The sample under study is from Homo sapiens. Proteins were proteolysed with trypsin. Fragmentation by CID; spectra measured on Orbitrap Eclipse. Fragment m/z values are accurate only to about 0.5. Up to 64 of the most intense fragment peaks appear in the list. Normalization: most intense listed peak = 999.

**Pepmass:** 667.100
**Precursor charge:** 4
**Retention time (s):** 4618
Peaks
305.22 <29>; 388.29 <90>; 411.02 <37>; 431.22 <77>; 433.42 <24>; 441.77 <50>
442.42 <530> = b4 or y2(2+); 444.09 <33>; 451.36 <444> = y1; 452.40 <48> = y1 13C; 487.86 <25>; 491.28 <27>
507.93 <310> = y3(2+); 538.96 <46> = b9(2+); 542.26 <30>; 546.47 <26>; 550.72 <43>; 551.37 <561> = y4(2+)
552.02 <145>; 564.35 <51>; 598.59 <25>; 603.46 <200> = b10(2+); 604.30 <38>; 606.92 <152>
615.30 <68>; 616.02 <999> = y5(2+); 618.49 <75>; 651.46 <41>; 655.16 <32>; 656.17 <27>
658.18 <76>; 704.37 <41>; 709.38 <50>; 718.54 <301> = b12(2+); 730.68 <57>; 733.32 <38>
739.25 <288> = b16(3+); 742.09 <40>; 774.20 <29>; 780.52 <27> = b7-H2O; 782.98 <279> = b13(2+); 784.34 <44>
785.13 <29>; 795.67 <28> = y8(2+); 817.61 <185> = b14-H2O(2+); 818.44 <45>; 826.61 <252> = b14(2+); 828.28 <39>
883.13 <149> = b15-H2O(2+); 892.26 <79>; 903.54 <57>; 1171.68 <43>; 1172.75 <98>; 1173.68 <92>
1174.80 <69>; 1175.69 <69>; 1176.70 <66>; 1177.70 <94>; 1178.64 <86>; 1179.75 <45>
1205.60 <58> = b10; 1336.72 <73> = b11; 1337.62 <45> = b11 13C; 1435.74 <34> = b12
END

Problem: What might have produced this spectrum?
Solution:
  LAEQAERYDEMVESMK[TMTpro]K[TMTpro] [very strong]

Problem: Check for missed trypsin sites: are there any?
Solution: 2 skipped, after R7 and K16.

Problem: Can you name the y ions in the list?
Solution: y1, y3, y4, y5 and y8.

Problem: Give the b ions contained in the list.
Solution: b9, b10, b11, b12, b13, b14 and b16.